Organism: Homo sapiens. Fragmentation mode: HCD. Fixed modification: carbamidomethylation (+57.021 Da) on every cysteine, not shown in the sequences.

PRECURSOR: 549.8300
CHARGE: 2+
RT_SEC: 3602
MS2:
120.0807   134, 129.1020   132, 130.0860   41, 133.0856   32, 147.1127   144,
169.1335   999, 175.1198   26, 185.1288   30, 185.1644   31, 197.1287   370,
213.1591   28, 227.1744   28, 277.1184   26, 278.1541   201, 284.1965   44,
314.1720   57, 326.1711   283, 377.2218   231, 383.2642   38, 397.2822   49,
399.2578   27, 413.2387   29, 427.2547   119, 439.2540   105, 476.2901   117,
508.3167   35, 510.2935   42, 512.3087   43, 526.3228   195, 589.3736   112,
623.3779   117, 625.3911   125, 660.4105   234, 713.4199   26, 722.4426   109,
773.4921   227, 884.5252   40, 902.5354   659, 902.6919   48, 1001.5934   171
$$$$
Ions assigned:
169.1335	a2
902.5354	y8
197.1287	b2
326.1711	b3
660.4105	y6
377.2218	y3
773.4921	y7
278.1541	y2
1001.5934	y9
147.1127	y1
129.1020	y1-H2O
427.2547	internal ELAL
476.2901	y4
623.3779	b6
589.3736	y5
722.4426	b7
439.2540	b4
314.1720	internal ELA
397.2822	internal LALV
284.1965	internal ALV
510.2935	b5
130.0860	y1-NH3
884.5252	y8-H2O
383.2642	internal ALVV
185.1644	internal LV-CO
185.1288	internal LA
413.2387	internal VELA
213.1591	internal LV
Best match: PVELALVVMK (high, 90%)
Chemical formula: C51H91N11O13S
Calculated mass: 1097.6519 Da
Protein: UDP-glucose:glycoprotein glucosyltransferase 1 (UGGT1, Q9NYU2)
Residues: 338-347
Species: Homo sapiens